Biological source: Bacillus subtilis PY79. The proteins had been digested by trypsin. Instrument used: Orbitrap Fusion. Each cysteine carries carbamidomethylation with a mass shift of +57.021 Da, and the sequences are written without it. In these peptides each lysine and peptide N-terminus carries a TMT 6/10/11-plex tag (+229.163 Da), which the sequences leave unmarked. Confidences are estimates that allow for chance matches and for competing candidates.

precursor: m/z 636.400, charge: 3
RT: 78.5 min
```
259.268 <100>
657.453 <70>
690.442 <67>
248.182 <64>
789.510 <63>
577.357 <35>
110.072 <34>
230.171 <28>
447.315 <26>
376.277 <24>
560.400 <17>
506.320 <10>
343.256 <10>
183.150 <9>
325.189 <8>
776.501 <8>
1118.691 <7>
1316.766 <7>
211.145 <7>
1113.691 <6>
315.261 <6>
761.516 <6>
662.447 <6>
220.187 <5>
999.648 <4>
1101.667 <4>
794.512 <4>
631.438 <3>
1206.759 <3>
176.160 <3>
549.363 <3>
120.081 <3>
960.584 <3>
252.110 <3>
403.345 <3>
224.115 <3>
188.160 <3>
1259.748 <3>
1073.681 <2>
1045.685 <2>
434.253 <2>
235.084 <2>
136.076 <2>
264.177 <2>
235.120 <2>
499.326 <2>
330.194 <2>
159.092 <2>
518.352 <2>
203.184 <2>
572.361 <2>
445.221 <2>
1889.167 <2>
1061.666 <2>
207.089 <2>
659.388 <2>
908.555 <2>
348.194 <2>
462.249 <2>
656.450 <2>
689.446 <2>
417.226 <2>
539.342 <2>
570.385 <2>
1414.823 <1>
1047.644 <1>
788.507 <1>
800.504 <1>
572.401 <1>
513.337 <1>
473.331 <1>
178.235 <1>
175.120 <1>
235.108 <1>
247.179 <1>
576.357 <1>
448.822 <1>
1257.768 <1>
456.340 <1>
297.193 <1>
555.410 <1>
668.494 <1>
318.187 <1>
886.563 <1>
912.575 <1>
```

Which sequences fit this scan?
IYALVPLNHPLAK
Certainty: confident

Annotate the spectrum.
y1 +K = 376.28, y2 +A = 447.32, y3 +L = 560.40, y4 +P = 657.45, y5 +H = 794.51, y6 +N = 908.56, y8 +PL = 1118.69, b1 +I = 343.26, b2 +Y = 506.32, b3 +A = 577.36, b4 +L = 690.44, b5 +V = 789.51, b6 +P = 886.56, b7 +L = 999.65, b8 +N = 1113.69, y8-NH3 = 1101.67, a1 = 315.26, a3 = 549.36, a4 = 662.45, a5 = 761.52, int. PL-CO = 183.15, int. PL = 211.15, int. NH-CO = 224.12, int. YA = 235.11, int. HP = 235.12, int. NH = 252.11, int. PLN = 325.19, int. YAL = 348.19, int. PLNH = 462.25, immonium H = 110.07, immonium Y = 136.08, tag ion = 230.17

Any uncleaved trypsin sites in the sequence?
Zero missed sites.

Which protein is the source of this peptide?
Transcriptional dual regulator GltC (gltC, P20668), residues 166 to 178.